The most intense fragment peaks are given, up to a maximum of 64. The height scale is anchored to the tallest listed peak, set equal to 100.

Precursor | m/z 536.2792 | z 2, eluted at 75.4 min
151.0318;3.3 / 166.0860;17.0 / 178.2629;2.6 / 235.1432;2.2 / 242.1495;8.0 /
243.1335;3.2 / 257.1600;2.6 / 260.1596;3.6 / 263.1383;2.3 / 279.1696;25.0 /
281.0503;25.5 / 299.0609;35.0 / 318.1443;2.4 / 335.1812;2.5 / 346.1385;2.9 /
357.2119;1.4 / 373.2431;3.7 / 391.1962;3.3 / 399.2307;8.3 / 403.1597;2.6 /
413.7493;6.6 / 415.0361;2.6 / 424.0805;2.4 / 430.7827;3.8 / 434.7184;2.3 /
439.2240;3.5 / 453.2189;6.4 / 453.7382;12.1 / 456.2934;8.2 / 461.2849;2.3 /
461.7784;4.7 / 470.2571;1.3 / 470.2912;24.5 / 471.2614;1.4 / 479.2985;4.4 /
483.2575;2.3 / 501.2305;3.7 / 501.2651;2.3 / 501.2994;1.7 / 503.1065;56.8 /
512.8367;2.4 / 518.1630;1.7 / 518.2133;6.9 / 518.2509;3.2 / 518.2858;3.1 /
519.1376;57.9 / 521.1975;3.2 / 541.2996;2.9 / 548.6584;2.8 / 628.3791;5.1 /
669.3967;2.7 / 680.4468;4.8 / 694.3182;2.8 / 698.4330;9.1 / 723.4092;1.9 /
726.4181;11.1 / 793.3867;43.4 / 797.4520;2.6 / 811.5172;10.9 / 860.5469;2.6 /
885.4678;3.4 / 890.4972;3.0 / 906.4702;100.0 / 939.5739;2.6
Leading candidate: [-17.0265]-QYAGKYVLF (99%)
Elemental formula: C54H74N10O13 | Error: +0.2 ppm | From protein: Glutathione peroxidase 3 (GPX3, P22352) | Position in protein: 58-66 | Residues whose order the peaks leave open: Q1-Y2
Fragment ions:
- y1, 166.0860
- AGK internal, 257.1600
- y2, 279.1696
- a3, 318.1443
- b3, 346.1385
- y7++, 399.2307
- b4, 403.1597
- b8++, 453.7382
- y4, 541.2996
- y5, 669.3967
- b6, 694.3182
- y6, 726.4181
- b7, 793.3867
- y7, 797.4520
- b8, 906.4702
Likely also present: LPFRALLQI, 2+, precursor 535.84. Ions: y2 260.1596, y3 373.2431, b6 698.4330, b7 811.5172, b8 939.5739

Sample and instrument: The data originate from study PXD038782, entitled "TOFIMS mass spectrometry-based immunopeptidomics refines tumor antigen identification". Derived from Homo sapiens. The peptides under study were measured in the absence of a protease digestion step. Fragmentation | CID.